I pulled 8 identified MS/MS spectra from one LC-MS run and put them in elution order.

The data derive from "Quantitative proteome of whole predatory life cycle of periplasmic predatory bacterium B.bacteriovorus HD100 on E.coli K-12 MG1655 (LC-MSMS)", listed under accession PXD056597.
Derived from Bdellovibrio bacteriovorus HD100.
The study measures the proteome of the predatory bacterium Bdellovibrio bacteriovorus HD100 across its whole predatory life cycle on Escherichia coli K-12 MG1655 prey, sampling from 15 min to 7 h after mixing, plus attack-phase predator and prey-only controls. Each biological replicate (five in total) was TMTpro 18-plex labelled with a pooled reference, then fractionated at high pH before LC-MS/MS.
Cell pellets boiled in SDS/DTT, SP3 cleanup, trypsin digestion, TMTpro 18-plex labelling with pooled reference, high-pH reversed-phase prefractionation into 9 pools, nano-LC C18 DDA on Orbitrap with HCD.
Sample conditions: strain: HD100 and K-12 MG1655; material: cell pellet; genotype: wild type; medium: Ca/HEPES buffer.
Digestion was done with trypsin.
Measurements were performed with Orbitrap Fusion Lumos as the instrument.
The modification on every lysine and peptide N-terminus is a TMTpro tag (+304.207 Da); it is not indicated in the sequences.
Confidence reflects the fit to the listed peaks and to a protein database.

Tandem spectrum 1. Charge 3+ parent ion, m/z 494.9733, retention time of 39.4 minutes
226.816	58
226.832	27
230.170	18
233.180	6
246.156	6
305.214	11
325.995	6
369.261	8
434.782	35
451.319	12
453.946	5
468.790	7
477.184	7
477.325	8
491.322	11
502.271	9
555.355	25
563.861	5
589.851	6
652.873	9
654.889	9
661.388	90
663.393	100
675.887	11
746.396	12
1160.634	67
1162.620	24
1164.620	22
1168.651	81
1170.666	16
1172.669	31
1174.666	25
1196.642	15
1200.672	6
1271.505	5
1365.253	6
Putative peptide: KMIQQAR, 90%
Labelled peaks:
246.156: y2
502.271: y4
746.396: y6
369.261: b1^2
434.782: b2^2
491.322: b3^2
555.355: b4^2
305.214: intact tag

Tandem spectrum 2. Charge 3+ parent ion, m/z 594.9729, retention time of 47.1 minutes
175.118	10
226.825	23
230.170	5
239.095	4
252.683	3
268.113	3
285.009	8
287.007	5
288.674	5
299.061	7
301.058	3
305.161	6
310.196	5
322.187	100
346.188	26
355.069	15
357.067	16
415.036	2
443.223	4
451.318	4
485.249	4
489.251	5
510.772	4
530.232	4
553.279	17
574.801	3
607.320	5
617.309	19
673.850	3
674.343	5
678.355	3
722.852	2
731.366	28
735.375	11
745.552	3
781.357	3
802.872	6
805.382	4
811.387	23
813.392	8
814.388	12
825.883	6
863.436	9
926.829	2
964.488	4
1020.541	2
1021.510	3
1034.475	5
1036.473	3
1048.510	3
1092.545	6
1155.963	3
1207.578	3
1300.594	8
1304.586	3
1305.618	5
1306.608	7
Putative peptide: RDDAGTGAGAGLDFR, 99%
Labelled peaks:
175.118: y1
322.187: y2
607.320: y5
678.355: y6
735.375: y7
863.436: y9
964.488: y10
1021.510: y11
1092.545: y12
1207.578: y13
288.674: b2^2
346.188: b3^2
489.251: b7^2
553.279: b9^2
617.309: b11^2
673.850: b12^2
731.366: b13^2
305.161: y2-17
1304.586: y14-18
674.343: b3-17
722.852: b13-17^2

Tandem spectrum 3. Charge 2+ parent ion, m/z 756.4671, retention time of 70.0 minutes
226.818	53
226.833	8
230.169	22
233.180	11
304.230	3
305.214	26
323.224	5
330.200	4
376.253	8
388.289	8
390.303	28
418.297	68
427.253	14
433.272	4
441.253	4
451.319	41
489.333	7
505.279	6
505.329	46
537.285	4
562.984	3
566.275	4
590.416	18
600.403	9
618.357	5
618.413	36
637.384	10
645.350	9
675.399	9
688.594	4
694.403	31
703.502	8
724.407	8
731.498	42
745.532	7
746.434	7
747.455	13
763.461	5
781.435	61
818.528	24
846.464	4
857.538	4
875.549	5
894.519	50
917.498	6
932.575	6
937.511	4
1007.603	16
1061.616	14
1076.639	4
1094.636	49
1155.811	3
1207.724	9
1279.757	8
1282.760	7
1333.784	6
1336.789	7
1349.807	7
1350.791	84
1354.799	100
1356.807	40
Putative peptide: ISILSGGEK, 99%
Labelled peaks:
451.319: y1
637.384: y3
694.403: y4
781.435: y5
894.519: y6
1007.603: y7
1094.636: y8
418.297: b1
505.329: b2
618.413: b3
731.498: b4
818.528: b5
875.549: b6
932.575: b7
1061.616: b8
600.403: b3-18
857.538: b6-18
390.303: a1
590.416: a3
703.502: a4
747.455: parent-18^2
305.214: intact tag

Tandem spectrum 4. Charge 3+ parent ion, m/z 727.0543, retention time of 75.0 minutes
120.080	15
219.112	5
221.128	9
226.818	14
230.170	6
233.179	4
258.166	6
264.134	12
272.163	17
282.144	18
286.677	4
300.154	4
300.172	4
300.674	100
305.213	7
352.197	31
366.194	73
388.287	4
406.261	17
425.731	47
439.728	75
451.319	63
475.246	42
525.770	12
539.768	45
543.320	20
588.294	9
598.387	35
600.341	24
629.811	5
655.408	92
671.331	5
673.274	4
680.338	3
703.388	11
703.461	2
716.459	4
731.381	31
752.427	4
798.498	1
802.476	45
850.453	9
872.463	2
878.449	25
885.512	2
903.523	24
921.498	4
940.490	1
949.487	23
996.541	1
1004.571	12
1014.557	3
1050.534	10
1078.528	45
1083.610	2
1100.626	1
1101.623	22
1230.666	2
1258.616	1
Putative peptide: THGMFAEPTTFGFK, 99%
Labelled peaks:
451.319: y1
598.387: y2
655.408: y3
802.476: y4
903.523: y5
1004.571: y6
1101.623: y7
1230.666: y8
406.261: b1
543.320: b2
272.163: b2^2
600.341: b3
300.674: b3^2
731.381: b4
366.194: b4^2
878.449: b5
439.728: b5^2
949.487: b6
475.246: b6^2
1078.528: b7
539.768: b7^2
588.294: b8^2
885.512: y5-18
1083.610: y7-18
1258.616: b9-18
629.811: b9-18^2
680.338: b10-18^2
703.388: a4
850.453: a5
1050.534: a7
219.112: internal-FA
282.144: internal-PTT-18
300.154: internal-PTT
120.080: imm. F
305.213: intact tag

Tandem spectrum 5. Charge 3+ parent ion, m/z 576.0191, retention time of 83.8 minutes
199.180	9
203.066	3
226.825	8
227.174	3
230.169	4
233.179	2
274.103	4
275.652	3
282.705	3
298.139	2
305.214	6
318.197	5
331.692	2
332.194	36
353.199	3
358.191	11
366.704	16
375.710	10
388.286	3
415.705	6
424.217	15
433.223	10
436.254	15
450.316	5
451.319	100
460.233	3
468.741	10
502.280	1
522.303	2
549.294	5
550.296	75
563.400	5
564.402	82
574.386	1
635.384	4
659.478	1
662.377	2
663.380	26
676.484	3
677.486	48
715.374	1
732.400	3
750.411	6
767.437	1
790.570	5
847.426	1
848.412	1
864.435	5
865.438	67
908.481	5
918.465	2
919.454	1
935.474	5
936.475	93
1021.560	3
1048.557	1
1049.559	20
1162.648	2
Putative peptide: MNLSDAILIK, 99%
Labelled peaks:
451.319: y1
564.402: y2
282.705: y2^2
677.486: y3
790.570: y4
436.254: b1
550.296: b2
663.380: b3
750.411: b4
865.438: b5
936.475: b6
1049.559: b7
1162.648: b8
659.478: y3-18
732.400: b4-18
847.426: b5-18
848.412: b5-17
918.465: b6-18
919.454: b6-17
522.303: a2
635.384: a3
908.481: a6
1021.560: a7
199.180: internal-IL-28
203.066: internal-SD
227.174: internal-IL
274.103: internal-SDA
305.214: intact tag

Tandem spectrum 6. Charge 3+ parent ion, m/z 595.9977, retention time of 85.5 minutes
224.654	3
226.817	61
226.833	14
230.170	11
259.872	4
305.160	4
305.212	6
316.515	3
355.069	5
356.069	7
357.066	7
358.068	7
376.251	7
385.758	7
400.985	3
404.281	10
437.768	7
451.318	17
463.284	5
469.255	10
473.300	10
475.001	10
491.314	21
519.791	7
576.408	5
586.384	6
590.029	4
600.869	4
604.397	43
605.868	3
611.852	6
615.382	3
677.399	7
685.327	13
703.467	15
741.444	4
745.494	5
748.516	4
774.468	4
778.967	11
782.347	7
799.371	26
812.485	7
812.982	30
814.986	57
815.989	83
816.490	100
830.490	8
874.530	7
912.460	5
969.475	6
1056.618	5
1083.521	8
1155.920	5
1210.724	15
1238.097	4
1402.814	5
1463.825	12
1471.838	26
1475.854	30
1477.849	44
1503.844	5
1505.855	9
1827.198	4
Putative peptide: VSLVNGLNSEFFR, 99%
Labelled peaks:
469.255: y3
685.327: y5
799.371: y6
912.460: y7
969.475: y8
1083.521: y9
404.281: b1
491.314: b2
604.397: b3
703.467: b4
874.530: b6
305.160: y2-17
782.347: y6-17
473.300: b2-18
586.384: b3-18
576.408: a3
305.212: intact tag

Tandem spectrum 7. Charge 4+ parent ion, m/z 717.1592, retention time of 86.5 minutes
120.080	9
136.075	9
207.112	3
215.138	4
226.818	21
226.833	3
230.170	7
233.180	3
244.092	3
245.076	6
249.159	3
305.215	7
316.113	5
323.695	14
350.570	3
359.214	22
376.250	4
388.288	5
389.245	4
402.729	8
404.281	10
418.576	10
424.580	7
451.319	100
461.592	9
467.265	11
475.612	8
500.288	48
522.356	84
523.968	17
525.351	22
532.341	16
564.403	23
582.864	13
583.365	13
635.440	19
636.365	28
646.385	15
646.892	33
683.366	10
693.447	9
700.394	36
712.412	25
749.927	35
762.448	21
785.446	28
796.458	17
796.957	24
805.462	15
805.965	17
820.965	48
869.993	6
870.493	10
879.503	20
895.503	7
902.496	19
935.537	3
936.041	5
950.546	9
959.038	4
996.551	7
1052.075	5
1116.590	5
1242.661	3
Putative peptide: AQLKDQMVSFLTSDEIK, 99%
Labelled peaks:
451.319: y1
564.403: y2
693.447: y3
895.503: y5
996.551: y6
376.250: b1
525.351: b4^2
582.864: b5^2
646.892: b6^2
712.412: b7^2
805.462: b9^2
935.537: b11^2
796.458: b9-18^2
796.957: b9-17^2
869.993: b10-18^2
120.080: imm. F
305.215: intact tag
583.365: b5^2 iso1
805.965: b9^2 iso1
870.493: b10-18^2 iso1
936.041: b11^2 iso1

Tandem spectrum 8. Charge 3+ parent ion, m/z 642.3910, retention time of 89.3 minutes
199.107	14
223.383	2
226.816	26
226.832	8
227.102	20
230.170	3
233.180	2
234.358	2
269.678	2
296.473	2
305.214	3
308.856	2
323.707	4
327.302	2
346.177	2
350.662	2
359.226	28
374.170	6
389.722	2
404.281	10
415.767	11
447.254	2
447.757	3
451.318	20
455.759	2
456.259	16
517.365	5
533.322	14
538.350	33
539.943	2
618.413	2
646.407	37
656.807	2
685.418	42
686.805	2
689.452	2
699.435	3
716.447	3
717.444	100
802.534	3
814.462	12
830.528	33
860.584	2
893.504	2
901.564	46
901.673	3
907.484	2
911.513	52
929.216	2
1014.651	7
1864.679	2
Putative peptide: VELALALPEFSK, 99%
Labelled peaks:
451.318: y1
538.350: y2
269.678: y2^2
685.418: y3
814.462: y4
911.513: y5
456.259: y5^2
404.281: b1
533.322: b2
646.407: b3
717.444: b4
830.528: b5
901.564: b6
1014.651: b7
893.504: y5-18
447.254: y5-18^2
699.435: b4-18
618.413: a3
689.452: a4
802.534: a5
199.107: internal-PE-28
227.102: internal-PE
374.170: internal-PEF
305.214: intact tag